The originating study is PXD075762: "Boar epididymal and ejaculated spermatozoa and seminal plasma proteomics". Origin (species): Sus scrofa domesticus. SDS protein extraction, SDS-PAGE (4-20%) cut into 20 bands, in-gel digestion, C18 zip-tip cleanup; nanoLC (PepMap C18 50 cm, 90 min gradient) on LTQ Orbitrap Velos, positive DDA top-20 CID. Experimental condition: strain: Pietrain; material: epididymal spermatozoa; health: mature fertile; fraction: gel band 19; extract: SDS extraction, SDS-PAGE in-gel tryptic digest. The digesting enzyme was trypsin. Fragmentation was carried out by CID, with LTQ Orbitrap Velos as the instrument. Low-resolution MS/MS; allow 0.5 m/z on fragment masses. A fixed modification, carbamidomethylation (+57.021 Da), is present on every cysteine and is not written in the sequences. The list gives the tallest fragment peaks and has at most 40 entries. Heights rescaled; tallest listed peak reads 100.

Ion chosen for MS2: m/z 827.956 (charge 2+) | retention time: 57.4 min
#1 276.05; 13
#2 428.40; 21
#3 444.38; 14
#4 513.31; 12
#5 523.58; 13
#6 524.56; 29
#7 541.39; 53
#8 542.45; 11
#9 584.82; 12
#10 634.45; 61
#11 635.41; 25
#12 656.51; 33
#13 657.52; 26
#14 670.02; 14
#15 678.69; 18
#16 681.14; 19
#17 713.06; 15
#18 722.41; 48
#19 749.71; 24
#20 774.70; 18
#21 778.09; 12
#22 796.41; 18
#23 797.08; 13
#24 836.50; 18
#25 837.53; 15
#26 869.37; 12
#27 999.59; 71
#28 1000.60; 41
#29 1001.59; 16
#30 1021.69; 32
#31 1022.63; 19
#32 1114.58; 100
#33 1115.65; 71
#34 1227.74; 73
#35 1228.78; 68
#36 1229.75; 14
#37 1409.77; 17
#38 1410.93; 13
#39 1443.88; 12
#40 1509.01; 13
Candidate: VISKLDYSDFQIVK
ID confidence: 0.99
Molecular formula: C77H123N17O23 | Calculated mass: 1653.8978 Da | Intensity explained: 72% | Bond coverage: 8 of 13 | Neutral mass: 1653.897 Da | Residues the ladder does not order: V1-S3, S8-D9, F10-I12
Fragment ions: [(1114.58, "y9"), (1227.74, "y10"), (999.59, "y8"), (1115.65, "y9+i"), (1228.78, "y10+i"), (634.45, "y5"), (541.39, "b5"), (1000.60, "y8+i"), (656.51, "b6"), (1021.69, "b9"), (524.56, "b5-NH3"), (635.41, "y5+i"), (428.40, "b4"), (1022.63, "b9+i"), (678.69, "y11^2"), (836.50, "y7"), (1409.77, "b12"), (713.06, "y12-H2O^2"), (1410.93, "b12+i"), (523.58, "b5-H2O"), (1509.01, "b13"), (542.45, "b5+i")]